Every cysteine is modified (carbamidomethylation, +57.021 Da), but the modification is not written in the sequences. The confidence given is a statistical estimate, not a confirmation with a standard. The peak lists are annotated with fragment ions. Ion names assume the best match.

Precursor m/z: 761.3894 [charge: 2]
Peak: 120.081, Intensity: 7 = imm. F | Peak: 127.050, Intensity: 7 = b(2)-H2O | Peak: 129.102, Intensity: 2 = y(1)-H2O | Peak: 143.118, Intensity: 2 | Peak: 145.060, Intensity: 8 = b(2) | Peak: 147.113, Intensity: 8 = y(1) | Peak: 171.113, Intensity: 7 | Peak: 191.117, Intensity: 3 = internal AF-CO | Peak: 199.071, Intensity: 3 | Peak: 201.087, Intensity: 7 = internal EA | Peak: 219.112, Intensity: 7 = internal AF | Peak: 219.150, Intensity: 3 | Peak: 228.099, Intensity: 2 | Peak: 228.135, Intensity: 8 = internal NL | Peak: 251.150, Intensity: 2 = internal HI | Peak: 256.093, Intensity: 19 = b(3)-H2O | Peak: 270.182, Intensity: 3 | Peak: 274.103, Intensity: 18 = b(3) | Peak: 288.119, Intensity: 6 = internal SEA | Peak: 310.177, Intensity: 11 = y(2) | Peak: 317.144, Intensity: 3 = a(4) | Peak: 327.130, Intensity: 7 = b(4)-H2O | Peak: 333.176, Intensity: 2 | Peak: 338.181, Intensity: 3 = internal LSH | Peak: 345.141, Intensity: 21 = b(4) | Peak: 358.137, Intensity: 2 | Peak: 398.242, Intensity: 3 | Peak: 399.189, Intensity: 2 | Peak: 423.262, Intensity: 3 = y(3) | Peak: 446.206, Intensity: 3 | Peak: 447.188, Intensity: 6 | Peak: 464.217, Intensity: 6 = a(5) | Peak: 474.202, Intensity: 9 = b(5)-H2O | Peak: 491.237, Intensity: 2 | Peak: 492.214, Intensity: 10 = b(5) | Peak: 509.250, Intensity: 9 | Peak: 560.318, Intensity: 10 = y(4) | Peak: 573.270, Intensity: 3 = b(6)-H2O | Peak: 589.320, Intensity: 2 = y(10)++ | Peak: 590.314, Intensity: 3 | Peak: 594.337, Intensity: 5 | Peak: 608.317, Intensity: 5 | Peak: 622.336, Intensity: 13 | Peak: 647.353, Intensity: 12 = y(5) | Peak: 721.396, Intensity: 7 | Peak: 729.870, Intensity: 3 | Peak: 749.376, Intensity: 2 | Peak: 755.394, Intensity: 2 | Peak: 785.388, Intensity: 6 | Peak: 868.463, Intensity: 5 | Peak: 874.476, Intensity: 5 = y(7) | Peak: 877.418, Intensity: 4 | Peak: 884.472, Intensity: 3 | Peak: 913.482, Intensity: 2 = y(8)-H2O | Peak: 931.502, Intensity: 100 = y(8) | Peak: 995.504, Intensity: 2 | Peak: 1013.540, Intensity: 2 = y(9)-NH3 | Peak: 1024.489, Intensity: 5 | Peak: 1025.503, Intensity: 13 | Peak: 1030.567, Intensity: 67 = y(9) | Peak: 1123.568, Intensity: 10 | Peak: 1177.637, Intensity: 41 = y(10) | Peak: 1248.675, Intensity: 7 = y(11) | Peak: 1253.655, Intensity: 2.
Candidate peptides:
1. GSEAFVGNLSHIYK (99%)
Molecular formula: C69H104N18O21
Monoisotopic mass: 1520.7623 Da
Precursor mass error: +1.3 ppm
Intensity explained: 75%
Cleavages seen: 11 of 13
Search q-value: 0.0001
Source protein: Probable low-specificity L-threonine aldolase 2 isoform X1 (LOC113492217, A0A7E5VAS6)
Protein positions: 77-90

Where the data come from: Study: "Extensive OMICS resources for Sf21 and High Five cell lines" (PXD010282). The study's record names Spodoptera frugiperda and Trichoplusia ni. Proteins were digested with trypsin. Processing: isotope clusters collapsed and converted to charge 1; other peaks left as measured.